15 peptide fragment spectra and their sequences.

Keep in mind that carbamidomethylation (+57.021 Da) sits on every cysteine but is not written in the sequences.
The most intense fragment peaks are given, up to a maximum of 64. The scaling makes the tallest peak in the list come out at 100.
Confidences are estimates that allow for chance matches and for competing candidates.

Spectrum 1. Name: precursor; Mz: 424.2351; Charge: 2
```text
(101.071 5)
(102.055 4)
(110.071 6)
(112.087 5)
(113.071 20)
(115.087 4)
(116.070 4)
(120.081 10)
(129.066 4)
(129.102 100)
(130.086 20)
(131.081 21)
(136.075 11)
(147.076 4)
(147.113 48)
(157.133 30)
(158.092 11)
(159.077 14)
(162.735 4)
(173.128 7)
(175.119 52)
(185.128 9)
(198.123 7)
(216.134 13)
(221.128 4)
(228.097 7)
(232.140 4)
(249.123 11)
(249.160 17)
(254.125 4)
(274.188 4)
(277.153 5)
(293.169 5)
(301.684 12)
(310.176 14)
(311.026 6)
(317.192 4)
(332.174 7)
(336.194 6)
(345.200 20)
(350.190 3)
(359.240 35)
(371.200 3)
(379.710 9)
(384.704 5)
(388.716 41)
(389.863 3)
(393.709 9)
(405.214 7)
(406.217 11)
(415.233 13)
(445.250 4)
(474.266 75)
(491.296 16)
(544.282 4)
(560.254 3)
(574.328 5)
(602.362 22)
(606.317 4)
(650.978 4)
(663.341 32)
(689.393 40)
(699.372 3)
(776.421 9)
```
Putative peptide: ASSKDAIR (confidence 99%)
Fragment matches: [(112.087, "imm. R-NH3"), (131.081, "a2+"), (157.133, "internal AI-CO"), (158.092, "y1-NH3+"), (159.077, "b2+"), (175.119, "y1+"), (185.128, "internal AI"), (198.123, "internal SK-H2O"), (216.134, "internal SK"), (228.097, "b3-H2O+"), (293.169, "y5-NH3++"), (301.684, "y5++"), (336.194, "y6-H2O++"), (345.200, "y6++"), (359.240, "y3+"), (379.710, "y7-H2O++"), (388.716, "y7++"), (415.233, "prec-H2O++"), (474.266, "y4+"), (602.362, "y5+"), (689.393, "y6+"), (776.421, "y7+")]

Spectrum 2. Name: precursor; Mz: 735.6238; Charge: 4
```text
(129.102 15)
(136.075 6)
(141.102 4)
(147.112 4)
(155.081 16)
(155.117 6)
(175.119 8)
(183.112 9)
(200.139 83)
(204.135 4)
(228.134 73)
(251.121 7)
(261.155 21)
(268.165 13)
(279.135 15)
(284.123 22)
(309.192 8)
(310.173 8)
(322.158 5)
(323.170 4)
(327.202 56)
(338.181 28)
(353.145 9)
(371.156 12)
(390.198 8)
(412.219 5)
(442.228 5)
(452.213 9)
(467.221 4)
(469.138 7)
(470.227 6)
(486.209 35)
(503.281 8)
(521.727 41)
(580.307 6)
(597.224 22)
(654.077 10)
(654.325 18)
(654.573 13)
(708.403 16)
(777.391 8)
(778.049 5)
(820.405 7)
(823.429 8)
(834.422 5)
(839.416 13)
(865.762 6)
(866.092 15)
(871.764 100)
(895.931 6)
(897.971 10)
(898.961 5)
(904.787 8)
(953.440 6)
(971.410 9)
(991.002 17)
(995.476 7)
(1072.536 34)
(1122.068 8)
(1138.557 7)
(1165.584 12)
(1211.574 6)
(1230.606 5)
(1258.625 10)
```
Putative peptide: NLVPGESVYGEKRVSISEGDDKIEYR (confidence 99%)
Fragment matches: [(136.075, "imm. Y"), (155.081, "internal PG"), (175.119, "y1+"), (200.139, "a2+"), (228.134, "b2+"), (284.123, "internal PGE"), (309.192, "b3-H2O+"), (310.173, "b3-NH3+"), (327.202, "b3+"), (338.181, "y2+"), (371.156, "internal PGES"), (412.219, "y6++"), (467.221, "y3+"), (470.227, "internal PGESV"), (580.307, "y4+"), (654.077, "y23++++"), (654.325, "y23++++ M+1"), (654.573, "y23++++ M+2"), (708.403, "y5+"), (777.391, "y20+++"), (820.405, "y21+++"), (823.429, "y6+"), (839.416, "y22+++"), (871.764, "y23+++"), (897.971, "y15++"), (904.787, "y24+++"), (991.002, "y17++"), (995.476, "y8+"), (1072.536, "y18++"), (1122.068, "y19++"), (1165.584, "y20++"), (1258.625, "y22++")]

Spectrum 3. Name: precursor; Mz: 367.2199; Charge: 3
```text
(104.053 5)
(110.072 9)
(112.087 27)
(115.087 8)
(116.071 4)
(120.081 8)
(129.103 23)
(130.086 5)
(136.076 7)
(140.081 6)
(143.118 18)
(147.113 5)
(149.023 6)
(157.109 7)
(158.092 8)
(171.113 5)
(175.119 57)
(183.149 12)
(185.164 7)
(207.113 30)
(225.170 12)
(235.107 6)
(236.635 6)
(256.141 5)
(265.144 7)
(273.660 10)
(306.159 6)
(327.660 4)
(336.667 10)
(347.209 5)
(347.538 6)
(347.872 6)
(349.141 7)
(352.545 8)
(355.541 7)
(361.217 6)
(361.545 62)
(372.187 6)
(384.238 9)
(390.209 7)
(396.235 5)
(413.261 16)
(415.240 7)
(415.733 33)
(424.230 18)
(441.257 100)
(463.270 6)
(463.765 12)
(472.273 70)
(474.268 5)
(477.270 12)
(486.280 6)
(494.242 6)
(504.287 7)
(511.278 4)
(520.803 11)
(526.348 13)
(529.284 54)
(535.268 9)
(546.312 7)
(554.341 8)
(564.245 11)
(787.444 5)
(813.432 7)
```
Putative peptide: RLGGGLGGTRR (confidence 99%)
Fragment matches: [(112.087, "imm. R-NH3"), (143.118, "internal LG-CO"), (157.109, "y1-H2O+"), (158.092, "y1-NH3+"), (171.113, "internal LG"), (175.119, "y1+"), (236.635, "y4-NH3++"), (265.144, "y5-NH3++"), (273.660, "y5++"), (361.217, "prec-H2O+++"), (361.545, "prec-NH3+++"), (384.238, "b4+"), (413.261, "a5+"), (415.240, "y3-NH3+"), (415.733, "y9++"), (424.230, "b5-NH3+"), (441.257, "b5+"), (463.270, "b10++"), (463.765, "y10-NH3++"), (472.273, "y10++"), (526.348, "a6+"), (529.284, "y5-NH3+"), (546.312, "y5+"), (554.341, "b6+"), (813.432, "y9-NH3+")]

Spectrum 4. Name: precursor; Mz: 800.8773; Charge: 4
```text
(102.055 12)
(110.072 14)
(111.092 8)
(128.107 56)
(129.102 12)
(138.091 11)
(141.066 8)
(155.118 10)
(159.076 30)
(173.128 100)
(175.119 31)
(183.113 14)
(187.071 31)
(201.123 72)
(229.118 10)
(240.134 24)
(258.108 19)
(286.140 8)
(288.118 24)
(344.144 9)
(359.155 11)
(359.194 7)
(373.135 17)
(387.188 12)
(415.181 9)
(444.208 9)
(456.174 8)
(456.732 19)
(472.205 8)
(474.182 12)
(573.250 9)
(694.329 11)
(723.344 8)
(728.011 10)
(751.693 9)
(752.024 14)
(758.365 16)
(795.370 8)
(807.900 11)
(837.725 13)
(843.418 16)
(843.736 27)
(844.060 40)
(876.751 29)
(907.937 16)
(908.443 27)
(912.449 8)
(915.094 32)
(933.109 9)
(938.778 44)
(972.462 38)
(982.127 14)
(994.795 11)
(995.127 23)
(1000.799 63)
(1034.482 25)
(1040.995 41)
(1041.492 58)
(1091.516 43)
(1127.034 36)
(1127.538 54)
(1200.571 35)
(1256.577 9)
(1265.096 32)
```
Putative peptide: VTGEADVEFATHEEAVAAMSKDRANMQHR (confidence 99%)
Fragment matches: [(102.055, "imm. E"), (110.072, "imm. H"), (141.066, "internal TG-H2O"), (159.076, "internal TG"), (173.128, "a2+"), (175.119, "y1+"), (183.113, "b2-H2O+"), (187.071, "internal GE"), (201.123, "b2+"), (229.118, "internal VE"), (240.134, "b3-H2O+"), (258.108, "internal GEA"), (286.140, "y4++"), (288.118, "internal TGE"), (344.144, "internal DVE"), (359.155, "internal TGEA"), (359.194, "a4+"), (373.135, "internal GEAD"), (387.188, "b4+"), (415.181, "internal EADV"), (456.732, "y7++"), (573.250, "b6+"), (694.329, "y18+++"), (728.011, "y19+++"), (751.693, "y20+++"), (752.024, "y20+++ M+1"), (758.365, "y13++"), (807.900, "y14++"), (843.418, "y15++"), (843.736, "y22+++"), (876.751, "y23+++"), (907.937, "y16++"), (908.443, "y16++ M+1"), (912.449, "y7+"), (915.094, "y24+++"), (938.778, "y25+++"), (972.462, "y17++"), (1000.799, "y27+++"), (1034.482, "y28+++"), (1040.995, "y18++"), (1041.492, "y18++ M+1"), (1091.516, "y19++"), (1127.034, "y20++"), (1127.538, "y20++ M+1"), (1200.571, "y21++"), (1256.577, "y22-NH3++"), (1265.096, "y22++")]

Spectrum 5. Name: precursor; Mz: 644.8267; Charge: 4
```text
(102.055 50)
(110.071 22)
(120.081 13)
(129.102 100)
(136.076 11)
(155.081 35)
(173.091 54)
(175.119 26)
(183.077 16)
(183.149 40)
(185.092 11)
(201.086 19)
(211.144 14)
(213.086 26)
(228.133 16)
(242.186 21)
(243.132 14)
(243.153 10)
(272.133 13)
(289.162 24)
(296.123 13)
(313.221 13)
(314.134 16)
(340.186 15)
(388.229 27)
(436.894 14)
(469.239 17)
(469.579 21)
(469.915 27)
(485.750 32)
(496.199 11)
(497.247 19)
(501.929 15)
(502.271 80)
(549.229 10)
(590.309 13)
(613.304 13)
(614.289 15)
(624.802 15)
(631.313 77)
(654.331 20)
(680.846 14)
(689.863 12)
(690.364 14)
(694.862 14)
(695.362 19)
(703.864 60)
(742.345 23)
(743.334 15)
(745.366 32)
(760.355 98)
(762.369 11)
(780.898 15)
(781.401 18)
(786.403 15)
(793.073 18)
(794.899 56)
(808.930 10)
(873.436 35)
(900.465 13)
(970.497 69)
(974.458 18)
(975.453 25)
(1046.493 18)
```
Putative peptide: EAPDTAEKAKSHLEVPLEENVNR (confidence 90%)
Fragment matches: [(102.055, "a1+"), (110.071, "imm. H"), (173.091, "a2+"), (175.119, "y1+"), (183.077, "b2-H2O+"), (183.149, "internal PL-CO"), (185.092, "internal PD-CO"), (201.086, "b2+"), (211.144, "internal PL"), (213.086, "internal PD"), (243.132, "internal LE"), (272.133, "y2-NH3+"), (289.162, "y2+"), (296.123, "internal PDT-H2O"), (314.134, "internal PDT"), (340.186, "internal PLE"), (388.229, "y3+"), (485.750, "y8++"), (496.199, "b5-H2O+"), (502.271, "y4+"), (613.304, "y5-H2O+"), (614.289, "y5-NH3+"), (631.313, "y5+"), (680.846, "b13-H2O++"), (742.345, "y6-H2O+"), (743.334, "y6-NH3+"), (745.366, "b14-H2O++"), (760.355, "y6+"), (794.899, "b15-H2O++"), (873.436, "y7+"), (900.465, "b17-NH3++"), (970.497, "y8+")]

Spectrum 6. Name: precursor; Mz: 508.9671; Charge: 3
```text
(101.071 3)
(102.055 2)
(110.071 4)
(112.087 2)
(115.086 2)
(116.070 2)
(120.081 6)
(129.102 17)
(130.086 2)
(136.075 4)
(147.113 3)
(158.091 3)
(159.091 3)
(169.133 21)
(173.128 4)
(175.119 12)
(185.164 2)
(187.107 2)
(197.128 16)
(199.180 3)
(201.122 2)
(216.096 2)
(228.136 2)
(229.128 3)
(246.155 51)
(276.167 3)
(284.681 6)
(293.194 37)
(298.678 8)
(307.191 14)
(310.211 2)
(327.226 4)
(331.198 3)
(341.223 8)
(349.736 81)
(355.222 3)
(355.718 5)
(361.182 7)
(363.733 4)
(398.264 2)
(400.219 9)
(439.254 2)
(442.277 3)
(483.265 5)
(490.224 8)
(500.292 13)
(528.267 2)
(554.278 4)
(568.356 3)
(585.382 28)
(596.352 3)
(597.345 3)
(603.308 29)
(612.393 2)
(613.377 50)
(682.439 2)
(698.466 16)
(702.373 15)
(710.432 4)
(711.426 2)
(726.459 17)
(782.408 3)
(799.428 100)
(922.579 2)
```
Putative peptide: KRTNIIPVIEDAR (confidence 90%); KRTNIIPVLEDAR (confidence 10%)
Fragment matches (first sequence): [(102.055, "imm. E"), (112.087, "imm. R-NH3"), (158.091, "y1-NH3+"), (169.133, "internal PV-CO"), (175.119, "y1+"), (197.128, "internal PV"), (216.096, "internal TN"), (229.128, "y2-NH3+"), (246.155, "y2+"), (298.678, "b5-NH3++"), (307.191, "b5++"), (310.211, "internal IPV"), (355.222, "b6-NH3++"), (361.182, "y3+"), (363.733, "b6++"), (400.219, "y7++"), (439.254, "internal PVIE"), (483.265, "b4-NH3+"), (490.224, "y4+"), (500.292, "b4+"), (554.278, "internal PVIED"), (585.382, "a5+"), (596.352, "b5-NH3+"), (603.308, "y5+"), (613.377, "b5+"), (698.466, "a6+"), (702.373, "y6+"), (726.459, "b6+"), (782.408, "y7-NH3+"), (799.428, "y7+"), (922.579, "b8+")]

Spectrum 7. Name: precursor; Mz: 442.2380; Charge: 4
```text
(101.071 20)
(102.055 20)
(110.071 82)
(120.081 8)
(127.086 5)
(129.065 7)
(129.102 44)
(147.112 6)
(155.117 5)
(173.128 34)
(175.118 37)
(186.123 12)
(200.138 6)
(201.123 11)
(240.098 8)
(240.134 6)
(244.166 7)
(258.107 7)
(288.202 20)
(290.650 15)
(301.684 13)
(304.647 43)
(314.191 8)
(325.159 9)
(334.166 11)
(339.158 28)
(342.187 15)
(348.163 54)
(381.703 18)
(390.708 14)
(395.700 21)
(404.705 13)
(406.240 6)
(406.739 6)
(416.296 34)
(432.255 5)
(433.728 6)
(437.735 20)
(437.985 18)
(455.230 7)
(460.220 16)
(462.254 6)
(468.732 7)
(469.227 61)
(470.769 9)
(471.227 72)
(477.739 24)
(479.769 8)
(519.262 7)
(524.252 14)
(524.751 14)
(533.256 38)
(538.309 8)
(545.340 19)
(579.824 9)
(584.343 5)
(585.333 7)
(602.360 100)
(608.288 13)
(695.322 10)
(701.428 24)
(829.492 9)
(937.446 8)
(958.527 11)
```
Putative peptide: KGIHDADAEARVEARK (confidence 90%)
Fragment matches: [(102.055, "imm. E"), (110.071, "imm. H"), (129.102, "y1-H2O+"), (147.112, "y1+"), (186.123, "b2+"), (258.107, "internal ADA"), (301.684, "y5++"), (395.700, "b8-H2O++"), (404.705, "b8++"), (406.739, "y7-NH3++"), (437.735, "prec-H2O++++"), (437.985, "prec-NH3++++"), (460.220, "b9-H2O++"), (469.227, "b9++"), (470.769, "y8-H2O++"), (479.769, "y8++"), (584.343, "y5-H2O+"), (585.333, "y5-NH3+"), (602.360, "y5+"), (829.492, "y7+"), (937.446, "b9+"), (958.527, "y8+")]

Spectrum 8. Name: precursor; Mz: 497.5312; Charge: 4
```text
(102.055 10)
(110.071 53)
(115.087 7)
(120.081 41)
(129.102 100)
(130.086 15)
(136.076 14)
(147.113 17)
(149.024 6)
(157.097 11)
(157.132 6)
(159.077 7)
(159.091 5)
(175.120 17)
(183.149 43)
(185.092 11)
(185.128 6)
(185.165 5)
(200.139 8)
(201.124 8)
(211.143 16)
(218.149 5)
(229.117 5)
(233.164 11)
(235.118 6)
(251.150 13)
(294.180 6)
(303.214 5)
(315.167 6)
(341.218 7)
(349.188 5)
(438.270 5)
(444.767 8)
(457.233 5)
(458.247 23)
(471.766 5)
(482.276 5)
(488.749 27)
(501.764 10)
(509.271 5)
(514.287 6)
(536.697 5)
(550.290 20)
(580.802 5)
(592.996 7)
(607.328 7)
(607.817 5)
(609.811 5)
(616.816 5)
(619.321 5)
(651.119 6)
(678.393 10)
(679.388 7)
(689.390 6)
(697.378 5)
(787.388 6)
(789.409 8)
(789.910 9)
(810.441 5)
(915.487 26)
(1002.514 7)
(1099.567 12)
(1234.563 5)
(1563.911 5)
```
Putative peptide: PLAKDLLHPSPEEEKRK (confidence 99%)
Fragment matches: [(102.055, "imm. E"), (110.071, "imm. H"), (129.102, "y1-H2O+"), (130.086, "y1-NH3+"), (147.113, "y1+"), (183.149, "a2+"), (211.143, "b2+"), (303.214, "y2+"), (315.167, "internal AKD"), (444.767, "b8++"), (458.247, "y7++"), (501.764, "y8++"), (550.290, "y9++"), (592.996, "y15+++"), (609.811, "y10-H2O++"), (689.390, "y5+"), (789.409, "y13++"), (789.910, "y13++ M+1"), (915.487, "y7+"), (1002.514, "y8+"), (1099.567, "y9+")]

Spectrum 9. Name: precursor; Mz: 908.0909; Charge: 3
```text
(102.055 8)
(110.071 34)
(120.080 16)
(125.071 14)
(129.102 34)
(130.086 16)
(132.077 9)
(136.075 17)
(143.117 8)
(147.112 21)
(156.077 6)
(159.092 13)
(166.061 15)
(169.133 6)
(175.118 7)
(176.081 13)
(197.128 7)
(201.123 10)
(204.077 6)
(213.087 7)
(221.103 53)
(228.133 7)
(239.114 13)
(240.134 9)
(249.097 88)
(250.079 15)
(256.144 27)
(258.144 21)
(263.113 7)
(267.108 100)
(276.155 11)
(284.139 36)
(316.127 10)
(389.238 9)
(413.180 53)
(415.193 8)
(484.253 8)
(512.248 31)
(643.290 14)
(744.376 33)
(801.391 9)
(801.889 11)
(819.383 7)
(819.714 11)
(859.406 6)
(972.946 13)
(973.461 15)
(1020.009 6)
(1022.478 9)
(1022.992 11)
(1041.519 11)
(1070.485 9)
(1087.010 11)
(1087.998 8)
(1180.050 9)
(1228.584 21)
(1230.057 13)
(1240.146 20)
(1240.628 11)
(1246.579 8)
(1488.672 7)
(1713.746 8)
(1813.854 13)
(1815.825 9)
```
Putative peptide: EHPWEVMPDLYFYRDPEEIEK (confidence 99%)
Fragment matches: [(102.055, "a1+"), (110.071, "imm. H"), (120.080, "imm. F"), (129.102, "y1-H2O+"), (130.086, "y1-NH3+"), (136.075, "imm. Y"), (147.112, "y1+"), (159.092, "imm. W"), (213.087, "internal PD"), (239.114, "a2+"), (249.097, "b2-H2O+"), (256.144, "internal PW-CO"), (258.144, "y2-H2O+"), (267.108, "b2+"), (276.155, "y2+"), (284.139, "internal PW"), (316.127, "internal WE"), (389.238, "y3+"), (413.180, "internal PWE"), (415.193, "internal WEV"), (512.248, "internal PWEV"), (643.290, "internal PWEVM"), (744.376, "y6+"), (801.391, "y12++"), (801.889, "y12++ M+1"), (819.383, "y19+++"), (819.714, "y19+++ M+1"), (859.406, "y7+"), (972.946, "y15++"), (1022.478, "y16++"), (1087.010, "y17++"), (1180.050, "y18++"), (1228.584, "y19++"), (1813.854, "y14+")]

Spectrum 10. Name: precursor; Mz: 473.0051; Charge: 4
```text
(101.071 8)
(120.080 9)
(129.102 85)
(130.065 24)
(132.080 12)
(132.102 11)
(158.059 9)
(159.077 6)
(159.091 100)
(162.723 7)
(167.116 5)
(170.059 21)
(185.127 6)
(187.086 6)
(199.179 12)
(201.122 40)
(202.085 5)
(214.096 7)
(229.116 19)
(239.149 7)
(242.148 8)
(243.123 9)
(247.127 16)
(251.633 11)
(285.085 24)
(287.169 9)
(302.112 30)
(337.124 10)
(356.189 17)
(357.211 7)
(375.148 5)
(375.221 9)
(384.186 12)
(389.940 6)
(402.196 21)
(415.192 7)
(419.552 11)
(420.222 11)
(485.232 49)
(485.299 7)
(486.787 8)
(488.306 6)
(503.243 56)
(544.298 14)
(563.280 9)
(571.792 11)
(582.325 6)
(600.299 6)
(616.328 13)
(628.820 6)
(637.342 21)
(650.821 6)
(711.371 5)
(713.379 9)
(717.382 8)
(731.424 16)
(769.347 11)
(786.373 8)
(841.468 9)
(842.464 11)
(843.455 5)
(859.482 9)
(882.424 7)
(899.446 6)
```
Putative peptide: KSADTLWDIQKDLKDL (confidence 99%)
Fragment matches: [(101.071, "imm. Q"), (132.102, "y1+"), (159.091, "imm. W"), (229.116, "y2-H2O+"), (242.148, "internal IQ"), (243.123, "b5-H2O++"), (247.127, "y2+"), (287.169, "b3+"), (302.112, "internal WD"), (357.211, "y3-H2O+"), (375.148, "internal SADT"), (375.221, "y3+"), (384.186, "b4-H2O+"), (402.196, "b4+"), (415.192, "internal LWD"), (485.232, "b5-H2O+"), (486.787, "y8++"), (488.306, "y4+"), (503.243, "b5+"), (544.298, "y9++"), (616.328, "b6+"), (628.820, "y10-NH3++"), (637.342, "y10++"), (731.424, "y6+"), (841.468, "y7-H2O+"), (859.482, "y7+")]

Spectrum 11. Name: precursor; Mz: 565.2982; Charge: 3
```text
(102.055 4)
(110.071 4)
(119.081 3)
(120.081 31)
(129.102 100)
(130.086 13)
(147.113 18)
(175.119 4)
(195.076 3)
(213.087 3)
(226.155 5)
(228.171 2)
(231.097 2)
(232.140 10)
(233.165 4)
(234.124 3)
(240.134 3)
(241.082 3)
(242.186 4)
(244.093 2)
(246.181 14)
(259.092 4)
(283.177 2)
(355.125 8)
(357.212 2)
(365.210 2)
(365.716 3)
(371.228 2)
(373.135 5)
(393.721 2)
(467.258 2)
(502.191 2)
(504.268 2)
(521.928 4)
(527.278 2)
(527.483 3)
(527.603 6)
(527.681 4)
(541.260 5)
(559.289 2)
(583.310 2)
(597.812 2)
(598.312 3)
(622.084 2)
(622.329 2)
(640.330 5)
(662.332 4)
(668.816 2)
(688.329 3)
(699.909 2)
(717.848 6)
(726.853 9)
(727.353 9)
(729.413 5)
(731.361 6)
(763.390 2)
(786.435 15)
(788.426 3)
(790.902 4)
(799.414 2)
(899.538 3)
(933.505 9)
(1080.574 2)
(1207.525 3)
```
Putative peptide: LKEENFFGPKEEVK (confidence 99%)
Fragment matches: [(102.055, "imm. E"), (120.081, "imm. F"), (129.102, "y1-H2O+"), (130.086, "y1-NH3+"), (147.113, "y1+"), (228.171, "y2-H2O+"), (242.186, "b2+"), (246.181, "y2+"), (283.177, "internal GPK"), (355.125, "internal EEN-H2O"), (357.212, "y3-H2O+"), (365.210, "y6++"), (371.228, "b3+"), (373.135, "internal EEN"), (393.721, "y7++"), (467.258, "y8++"), (504.268, "y4+"), (527.603, "y13+++"), (559.289, "prec-H2O+++"), (583.310, "internal PKEEV"), (597.812, "y10++"), (598.312, "y10++ M+1"), (662.332, "y11++"), (717.848, "y12-H2O++"), (726.853, "y12++"), (727.353, "y12++ M+1"), (729.413, "y6+"), (786.435, "y7+"), (790.902, "y13++"), (933.505, "y8+"), (1080.574, "y9+")]

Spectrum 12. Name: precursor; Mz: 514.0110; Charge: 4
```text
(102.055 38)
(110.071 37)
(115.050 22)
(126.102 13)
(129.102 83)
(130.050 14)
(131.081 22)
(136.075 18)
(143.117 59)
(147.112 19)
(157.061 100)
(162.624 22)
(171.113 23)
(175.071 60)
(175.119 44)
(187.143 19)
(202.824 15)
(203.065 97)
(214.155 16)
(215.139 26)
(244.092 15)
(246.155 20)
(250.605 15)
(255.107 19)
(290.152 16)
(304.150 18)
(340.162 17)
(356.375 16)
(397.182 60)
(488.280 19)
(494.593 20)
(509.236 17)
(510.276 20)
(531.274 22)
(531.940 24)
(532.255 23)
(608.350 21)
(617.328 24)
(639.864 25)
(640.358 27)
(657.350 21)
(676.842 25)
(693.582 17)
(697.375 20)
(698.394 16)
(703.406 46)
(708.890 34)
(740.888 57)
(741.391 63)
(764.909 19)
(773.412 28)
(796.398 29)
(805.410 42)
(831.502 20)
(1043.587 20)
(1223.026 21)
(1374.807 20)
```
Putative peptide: SDAGLESDTAM[Oxidation]KKGETLRK (confidence 90%)
Fragment matches: [(102.055, "imm. E"), (129.102, "y1-H2O+"), (147.112, "y1+"), (175.071, "a2+"), (203.065, "b2+"), (244.092, "internal DAG"), (639.864, "y11++"), (697.375, "y12++"), (703.406, "y6+"), (708.890, "y13-CH4SO++"), (740.888, "y13++"), (741.391, "y13++ M+1"), (773.412, "y14-CH4SO++"), (796.398, "y14-H2O++"), (805.410, "y14++"), (831.502, "y7+")]

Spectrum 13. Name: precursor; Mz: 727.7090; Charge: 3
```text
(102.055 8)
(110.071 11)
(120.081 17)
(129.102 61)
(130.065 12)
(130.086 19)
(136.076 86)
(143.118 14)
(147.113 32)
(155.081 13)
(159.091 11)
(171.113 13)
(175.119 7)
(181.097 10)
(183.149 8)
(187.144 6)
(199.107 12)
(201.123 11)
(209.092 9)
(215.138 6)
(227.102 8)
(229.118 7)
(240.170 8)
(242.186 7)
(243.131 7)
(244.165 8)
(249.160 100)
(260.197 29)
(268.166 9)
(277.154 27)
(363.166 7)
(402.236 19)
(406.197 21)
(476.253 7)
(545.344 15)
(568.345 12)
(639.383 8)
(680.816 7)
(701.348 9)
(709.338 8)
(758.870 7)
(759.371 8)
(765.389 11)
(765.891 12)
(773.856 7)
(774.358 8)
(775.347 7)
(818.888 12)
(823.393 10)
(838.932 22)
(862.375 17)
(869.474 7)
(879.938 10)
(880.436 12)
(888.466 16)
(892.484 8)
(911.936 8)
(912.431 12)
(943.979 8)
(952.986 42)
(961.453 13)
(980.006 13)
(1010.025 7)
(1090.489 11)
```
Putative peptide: YIEVFKSHRTEMDWVLK (confidence 99%)
Fragment matches: [(102.055, "imm. E"), (110.071, "imm. H"), (120.081, "imm. F"), (129.102, "y1-H2O+"), (130.086, "y1-NH3+"), (136.076, "imm. Y"), (147.113, "y1+"), (159.091, "imm. W"), (201.123, "internal EV-CO"), (229.118, "internal EV"), (242.186, "y2-H2O+"), (249.160, "a2+"), (260.197, "y2+"), (277.154, "b2+"), (406.197, "b3+"), (545.344, "y4+"), (701.348, "y11++"), (818.888, "b13++"), (838.932, "y13++"), (888.466, "y14++"), (911.936, "b14++"), (912.431, "b14++ M+1"), (943.979, "y15-H2O++"), (952.986, "y15++")]

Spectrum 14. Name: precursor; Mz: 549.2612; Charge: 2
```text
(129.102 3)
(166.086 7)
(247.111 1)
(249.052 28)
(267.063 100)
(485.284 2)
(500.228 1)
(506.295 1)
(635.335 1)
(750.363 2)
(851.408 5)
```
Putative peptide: VM[Oxidation]TDESGKSK (confidence 90%)
Fragment matches: [(129.102, "y1-H2O+"), (247.111, "b2+"), (506.295, "y5+"), (635.335, "y6+"), (750.363, "y7+"), (851.408, "y8+")]

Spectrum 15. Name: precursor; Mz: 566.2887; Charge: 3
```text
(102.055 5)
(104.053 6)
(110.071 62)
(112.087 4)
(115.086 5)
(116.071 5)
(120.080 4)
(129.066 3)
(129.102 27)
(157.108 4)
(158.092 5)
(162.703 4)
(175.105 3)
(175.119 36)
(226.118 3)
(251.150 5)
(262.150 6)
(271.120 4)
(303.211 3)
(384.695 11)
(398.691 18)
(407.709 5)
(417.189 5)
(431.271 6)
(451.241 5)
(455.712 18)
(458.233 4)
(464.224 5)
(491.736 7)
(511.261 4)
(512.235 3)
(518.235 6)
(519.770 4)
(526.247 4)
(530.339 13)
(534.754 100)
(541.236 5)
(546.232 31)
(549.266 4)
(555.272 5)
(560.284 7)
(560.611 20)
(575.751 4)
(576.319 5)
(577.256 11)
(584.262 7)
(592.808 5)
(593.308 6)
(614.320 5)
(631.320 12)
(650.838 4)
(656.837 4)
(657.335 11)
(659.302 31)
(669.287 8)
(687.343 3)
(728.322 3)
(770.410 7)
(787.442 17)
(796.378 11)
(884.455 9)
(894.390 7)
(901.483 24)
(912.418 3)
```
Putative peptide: RMEELHNQEVQKR (confidence 99%)
Fragment matches: [(102.055, "imm. E"), (104.053, "imm. M"), (110.071, "imm. H"), (112.087, "imm. R-NH3"), (157.108, "y1-H2O+"), (158.092, "y1-NH3+"), (175.119, "y1+"), (251.150, "internal LH"), (271.120, "b2-NH3+"), (303.211, "y2+"), (398.691, "b6++"), (417.189, "b3+"), (431.271, "y3+"), (451.241, "y7++"), (455.712, "b7++"), (511.261, "y8-NH3++"), (518.235, "a4+"), (519.770, "y8++"), (530.339, "y4+"), (546.232, "b4+"), (560.284, "prec-H2O+++"), (560.611, "prec-NH3+++"), (575.751, "b9-NH3++"), (576.319, "y9++"), (584.262, "b9++"), (770.410, "y6-NH3+"), (787.442, "y6+"), (796.378, "b6+"), (884.455, "y7-NH3+"), (901.483, "y7+")]

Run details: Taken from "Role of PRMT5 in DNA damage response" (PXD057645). The specimen is from Homo sapiens. The sample was digested using trypsin. Acquisition: HCD on Orbitrap Exploris 240.